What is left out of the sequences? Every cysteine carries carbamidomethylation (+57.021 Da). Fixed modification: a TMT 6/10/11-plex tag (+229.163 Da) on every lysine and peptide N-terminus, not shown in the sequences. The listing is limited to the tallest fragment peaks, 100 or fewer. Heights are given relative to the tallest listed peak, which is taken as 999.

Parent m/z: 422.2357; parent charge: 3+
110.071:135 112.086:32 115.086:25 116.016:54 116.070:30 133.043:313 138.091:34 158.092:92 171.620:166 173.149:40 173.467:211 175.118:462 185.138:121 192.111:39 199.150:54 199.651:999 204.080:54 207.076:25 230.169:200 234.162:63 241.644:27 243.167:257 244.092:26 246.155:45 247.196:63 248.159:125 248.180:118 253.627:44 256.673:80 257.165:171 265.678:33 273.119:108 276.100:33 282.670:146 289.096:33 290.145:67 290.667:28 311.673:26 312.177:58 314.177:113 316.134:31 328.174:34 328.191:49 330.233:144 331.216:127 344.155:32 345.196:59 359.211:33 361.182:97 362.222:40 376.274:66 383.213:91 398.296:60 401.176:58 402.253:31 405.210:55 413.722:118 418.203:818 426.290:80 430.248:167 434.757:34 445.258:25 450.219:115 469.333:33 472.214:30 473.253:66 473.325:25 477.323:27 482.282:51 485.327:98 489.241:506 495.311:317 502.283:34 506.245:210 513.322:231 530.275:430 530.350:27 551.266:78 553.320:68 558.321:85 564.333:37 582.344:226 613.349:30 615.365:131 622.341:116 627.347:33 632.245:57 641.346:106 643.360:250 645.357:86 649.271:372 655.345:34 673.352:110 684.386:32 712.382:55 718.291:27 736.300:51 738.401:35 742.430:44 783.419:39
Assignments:
y1	175.118
y2	246.155
y3	383.213
y3 2+	192.111
y4	482.282
y4 2+	241.644
y5	553.320
y8	738.401
b1	359.211
b2	430.248
b5	641.346
b6	712.382
b7	783.419
y1-NH3	158.092
a1	331.216
a2	402.253
a5	613.349
a6	684.386
immonium H	110.071
immonium R-NH3	112.086
intact tag	230.169
Matches:
1) Q[+0.9840]APGGAAVHAR [0.90]
Calculated monoisotopic mass: 1263.6887 Da | Error: -2.7 ppm | Matched intensity: 17% | Bonds covered: 9 of 10 | Protein: Putative SCP160 protein (CTHT_0044100, G0S906) | Position in protein: 463-473 | Organism: Chaetomium thermophilum | Neutral mass: 1263.685 Da | Order not fixed by the main ion series: none

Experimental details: The sample derives from Thermochaetoides thermophila. The sample: strain: CGMCC 3.17990; material: mycelium; medium: CCM medium; time: 3 days growth; temperature: 30, 50 and 55 °C mixed in one TMT set; fraction: 11. The digest was prepared with trypsin. Acquired on Q Exactive Plus with HCD.